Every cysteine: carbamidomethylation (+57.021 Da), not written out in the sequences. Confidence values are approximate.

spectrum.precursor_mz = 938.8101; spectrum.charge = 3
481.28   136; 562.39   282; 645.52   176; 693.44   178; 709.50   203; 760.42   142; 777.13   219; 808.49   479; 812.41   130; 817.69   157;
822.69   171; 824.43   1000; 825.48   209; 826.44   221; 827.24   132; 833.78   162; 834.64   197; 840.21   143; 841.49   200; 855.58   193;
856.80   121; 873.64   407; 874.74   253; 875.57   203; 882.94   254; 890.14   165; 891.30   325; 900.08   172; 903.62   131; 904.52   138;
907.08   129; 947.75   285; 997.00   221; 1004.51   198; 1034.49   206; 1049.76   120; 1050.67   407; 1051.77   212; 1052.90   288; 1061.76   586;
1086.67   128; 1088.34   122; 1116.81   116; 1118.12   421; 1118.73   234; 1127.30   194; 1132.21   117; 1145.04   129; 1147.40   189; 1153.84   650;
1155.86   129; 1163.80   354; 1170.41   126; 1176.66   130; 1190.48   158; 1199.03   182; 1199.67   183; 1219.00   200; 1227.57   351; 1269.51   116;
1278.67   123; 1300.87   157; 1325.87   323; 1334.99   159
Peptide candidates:
* VDFFAIEMLDGHLYLLLDM[Oxidation]GSGTIK [fairly confident]
Molecular formula: C129H200N28O38S2
Bonds covered: 11 of 24
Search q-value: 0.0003
Peak labels: y6 = 562.39 | y7 = 709.50 | y8 = 824.43 | y10 = 1050.67 | y11 = 1163.80 | y19²⁺ = 1061.76 | y20²⁺ = 1118.12 | y21²⁺ = 1153.84 | y23²⁺ = 1300.87 | b6 = 693.44 | b14²⁺ = 826.44 | b15²⁺ = 882.94 | b19²⁺ = 1127.30 | b20²⁺ = 1155.86 | b24²⁺ = 1334.99 | y15-H2O²⁺ = 808.49 | b24-H2O²⁺ = 1325.87 | y15²⁺ or b14-H2O²⁺ = 817.69 | y22²⁺ or b22²⁺ = 1227.57 | y8 isotope = 825.48 | y10 isotope = 1051.77

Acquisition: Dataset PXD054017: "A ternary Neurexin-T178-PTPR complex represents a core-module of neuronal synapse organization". Species in the dataset: Mus musculus and Rattus norvegicus. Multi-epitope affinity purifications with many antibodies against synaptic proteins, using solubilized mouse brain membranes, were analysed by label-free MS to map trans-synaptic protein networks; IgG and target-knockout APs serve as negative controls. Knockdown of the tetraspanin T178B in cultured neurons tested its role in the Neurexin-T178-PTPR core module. The sample: material: brain membrane fraction; treatment: affinity purification with anti-NRX1-3; method: Orbitrap Elite, CID top10. Proteolysis was carried out with trypsin. Fragmented using CID. MS2 resolution: low (0.5 m/z tolerance).